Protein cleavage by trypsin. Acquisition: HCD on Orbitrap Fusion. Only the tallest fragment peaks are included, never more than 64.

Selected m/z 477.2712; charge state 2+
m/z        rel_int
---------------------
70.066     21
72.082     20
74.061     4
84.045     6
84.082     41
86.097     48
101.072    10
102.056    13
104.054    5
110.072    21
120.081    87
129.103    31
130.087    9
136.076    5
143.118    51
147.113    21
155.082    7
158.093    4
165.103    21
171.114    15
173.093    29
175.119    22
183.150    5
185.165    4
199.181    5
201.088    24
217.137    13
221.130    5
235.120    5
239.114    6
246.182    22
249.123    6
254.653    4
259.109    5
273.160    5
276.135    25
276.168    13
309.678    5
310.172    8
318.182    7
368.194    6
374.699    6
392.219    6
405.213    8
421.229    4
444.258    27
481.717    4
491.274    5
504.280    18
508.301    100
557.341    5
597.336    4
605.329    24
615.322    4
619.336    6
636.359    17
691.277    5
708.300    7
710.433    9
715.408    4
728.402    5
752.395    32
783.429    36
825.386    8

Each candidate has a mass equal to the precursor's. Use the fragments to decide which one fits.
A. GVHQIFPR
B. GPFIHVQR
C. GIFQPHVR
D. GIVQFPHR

The answer is C. b and y ions with a match: 1 for A, 2 for B, 8 for C and 4 for D.

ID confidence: fairly high
Marked peaks:
70.066 immonium P
72.082 immonium V
84.045 immonium Q-NH3
86.097 immonium L/I
101.072 immonium Q
110.072 immonium H
120.081 immonium F
143.118 a2+
158.093 y1-NH3+
171.114 b2+
175.119 y1+
235.120 PH internal
254.653 y4++
276.135 FQ internal
310.172 y5-NH3++
318.182 b3+
392.219 y6++
491.274 y4-NH3+
508.301 y4+
619.336 y5-NH3+
636.359 y5+
783.429 y6+